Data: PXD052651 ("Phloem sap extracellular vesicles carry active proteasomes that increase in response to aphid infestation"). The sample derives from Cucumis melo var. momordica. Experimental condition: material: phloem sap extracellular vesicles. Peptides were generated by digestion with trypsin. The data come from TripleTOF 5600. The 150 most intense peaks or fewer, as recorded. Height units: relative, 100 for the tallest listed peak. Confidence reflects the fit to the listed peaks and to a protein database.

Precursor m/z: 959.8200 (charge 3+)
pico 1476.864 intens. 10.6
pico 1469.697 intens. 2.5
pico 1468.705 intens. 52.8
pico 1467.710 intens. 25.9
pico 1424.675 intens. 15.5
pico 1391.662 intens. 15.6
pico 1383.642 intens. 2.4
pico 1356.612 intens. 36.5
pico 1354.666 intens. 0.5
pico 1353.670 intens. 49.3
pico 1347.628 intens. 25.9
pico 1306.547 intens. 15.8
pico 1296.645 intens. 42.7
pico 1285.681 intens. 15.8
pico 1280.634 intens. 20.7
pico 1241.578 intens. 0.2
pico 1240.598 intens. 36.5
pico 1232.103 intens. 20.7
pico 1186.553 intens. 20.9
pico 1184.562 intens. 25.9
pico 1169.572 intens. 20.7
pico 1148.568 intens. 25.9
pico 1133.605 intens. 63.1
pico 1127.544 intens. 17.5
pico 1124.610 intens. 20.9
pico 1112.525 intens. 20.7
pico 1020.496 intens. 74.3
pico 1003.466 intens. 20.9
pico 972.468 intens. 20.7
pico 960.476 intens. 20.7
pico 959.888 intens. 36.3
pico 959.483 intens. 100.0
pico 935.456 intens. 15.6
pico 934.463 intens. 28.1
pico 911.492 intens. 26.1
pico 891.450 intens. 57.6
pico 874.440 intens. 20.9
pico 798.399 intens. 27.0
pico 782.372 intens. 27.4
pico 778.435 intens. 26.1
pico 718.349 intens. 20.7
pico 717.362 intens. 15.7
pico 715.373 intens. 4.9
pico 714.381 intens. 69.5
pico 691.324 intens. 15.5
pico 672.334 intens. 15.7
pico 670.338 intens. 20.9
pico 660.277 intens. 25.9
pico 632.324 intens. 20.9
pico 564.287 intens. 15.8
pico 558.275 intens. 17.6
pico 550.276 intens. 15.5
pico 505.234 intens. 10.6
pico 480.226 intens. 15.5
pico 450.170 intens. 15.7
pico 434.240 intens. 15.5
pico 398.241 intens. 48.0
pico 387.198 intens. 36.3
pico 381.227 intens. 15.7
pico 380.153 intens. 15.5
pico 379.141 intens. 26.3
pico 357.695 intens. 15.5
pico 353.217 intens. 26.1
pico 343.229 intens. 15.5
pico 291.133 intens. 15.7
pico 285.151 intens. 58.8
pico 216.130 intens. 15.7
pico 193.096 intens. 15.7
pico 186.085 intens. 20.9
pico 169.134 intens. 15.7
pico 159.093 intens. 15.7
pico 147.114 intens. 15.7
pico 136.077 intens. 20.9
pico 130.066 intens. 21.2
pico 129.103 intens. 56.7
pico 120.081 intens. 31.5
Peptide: QGVIPLKDESQITDGYLENTIEWTK - very likely
Molecular formula: C128H201N31O44 | Calculated mass: 2876.4444 Da | Mass error: -2.2 ppm | Bond coverage: 11 of 24 | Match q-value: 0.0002 | Source protein: 7-deoxyloganetin glucosyltransferase-like (E5676_scaffold13G002310, A0A5A7SPR0) | Location: 169-193 | Species: Cucumis melo | Observed mass: 2876.438 Da | Residues the ladder does not order: Q1-G2, P5-T13, N19-E22, W23-T24
Labelled peaks:
* 129.103 = y1-H2O+
* 136.077 = immonium Y
* 147.114 = y1+
* 159.093 = immonium W
* 186.085 = b2+
* 285.151 = b3+
* 398.241 = b4+
* 434.240 = y3+
* 670.338 = internal PLKDES
* 874.440 = y7-NH3+
* 891.450 = y7+
* 1003.466 = y8-NH3+
* 1020.496 = y8+
* 1133.605 = y9+
* 1232.103 = y21-NH3++
* 1240.598 = y21++
* 1296.645 = y10+
* 1353.670 = y11+
* 1354.666 = y11+ iso1
* 1468.705 = y12+
* 1469.697 = y12+ iso1